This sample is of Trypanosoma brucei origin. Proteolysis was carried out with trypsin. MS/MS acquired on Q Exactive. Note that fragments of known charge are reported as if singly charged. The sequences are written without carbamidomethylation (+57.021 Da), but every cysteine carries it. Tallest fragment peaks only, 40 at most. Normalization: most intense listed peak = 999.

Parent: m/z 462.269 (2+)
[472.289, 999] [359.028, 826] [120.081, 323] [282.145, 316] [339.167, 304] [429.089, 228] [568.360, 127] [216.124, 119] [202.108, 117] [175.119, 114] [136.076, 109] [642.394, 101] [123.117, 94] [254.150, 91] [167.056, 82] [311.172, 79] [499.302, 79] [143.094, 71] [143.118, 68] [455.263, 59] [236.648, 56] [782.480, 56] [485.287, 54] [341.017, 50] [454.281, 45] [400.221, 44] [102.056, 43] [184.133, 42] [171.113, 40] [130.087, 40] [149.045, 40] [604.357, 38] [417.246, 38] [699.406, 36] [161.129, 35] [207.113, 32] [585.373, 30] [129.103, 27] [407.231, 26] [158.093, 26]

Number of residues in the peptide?
9 residues in total.

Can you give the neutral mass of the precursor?
922.523 Da, where the mass equals 2 times (m/z − 1.00728).

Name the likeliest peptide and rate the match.
(pyro)-QGLGLPTVR, 99%

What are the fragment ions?
175.119 (y1); 472.289 (y4); 236.648 (y4++); 585.373 (y5); 642.394 (y6); 282.145 (b3); 339.167 (b4); 158.093 (y1-NH3); 454.281 (y4-H2O); 455.263 (y4-NH3); 254.150 (a3); 311.172 (a4); 143.118 (int. GL-CO); 171.113 (int. GL)

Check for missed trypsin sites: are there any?
No.

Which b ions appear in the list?
b3 and b4.